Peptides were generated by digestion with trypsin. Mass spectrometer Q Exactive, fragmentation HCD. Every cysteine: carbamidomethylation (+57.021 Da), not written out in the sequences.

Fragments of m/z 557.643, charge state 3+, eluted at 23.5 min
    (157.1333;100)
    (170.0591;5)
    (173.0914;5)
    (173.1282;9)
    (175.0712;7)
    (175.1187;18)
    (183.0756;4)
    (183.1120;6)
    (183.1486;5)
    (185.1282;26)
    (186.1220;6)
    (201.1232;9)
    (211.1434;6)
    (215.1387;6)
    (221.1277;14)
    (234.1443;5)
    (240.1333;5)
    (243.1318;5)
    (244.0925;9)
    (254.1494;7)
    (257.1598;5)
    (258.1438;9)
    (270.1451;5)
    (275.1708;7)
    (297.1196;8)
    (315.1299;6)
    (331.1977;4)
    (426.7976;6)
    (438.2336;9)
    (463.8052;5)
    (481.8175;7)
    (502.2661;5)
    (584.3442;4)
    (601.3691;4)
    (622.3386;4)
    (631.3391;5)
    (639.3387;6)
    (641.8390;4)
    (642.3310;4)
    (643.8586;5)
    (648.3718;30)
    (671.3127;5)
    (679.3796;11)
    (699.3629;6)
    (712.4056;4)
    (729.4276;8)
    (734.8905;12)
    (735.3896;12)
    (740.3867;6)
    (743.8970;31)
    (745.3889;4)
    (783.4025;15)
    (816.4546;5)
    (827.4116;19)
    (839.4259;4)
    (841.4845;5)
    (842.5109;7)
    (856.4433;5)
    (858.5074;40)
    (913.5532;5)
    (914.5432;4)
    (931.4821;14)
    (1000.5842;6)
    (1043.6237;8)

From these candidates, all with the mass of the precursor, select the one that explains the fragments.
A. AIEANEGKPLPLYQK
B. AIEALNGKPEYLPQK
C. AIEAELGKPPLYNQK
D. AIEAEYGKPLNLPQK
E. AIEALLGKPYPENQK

AIEANEGKPLPLYQK, candidate A. The number of matched b and y ions is 9 for A, 6 for B, 5 for C, 5 for D and 6 for E.

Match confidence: near certain, 99%
Peak labels:
- 157.1333: a2
- 858.5074: y7
- 743.8970: y13 2+
- 648.3718: y5
- 185.1282: b2
- 735.3896: y13-NH3 2+
- 734.8905: y13-H2O 2+
- 679.3796: y12 2+
- 438.2336: y3
- 244.0925: int(NE)
- 258.1438: y2-NH3
- 297.1196: int(EAN-H2O)
- 1043.6237: y9
- 275.1708: y2
- 315.1299: int(EAN)
- 186.1220: int(GK)
- 215.1387: int(IE-CO)
- 211.1434: int(PL)
- 243.1318: int(IE)
- 841.4845: y7-NH3
- 257.1598: y2-H2O
- 631.3391: y5-NH3
- 183.1486: int(PL-CO)
- 643.8586: y11 2+
- 502.2661: int(PLYQ)
- 712.4056: int(PLPLYQ)
- 584.3442: int(PLPLY)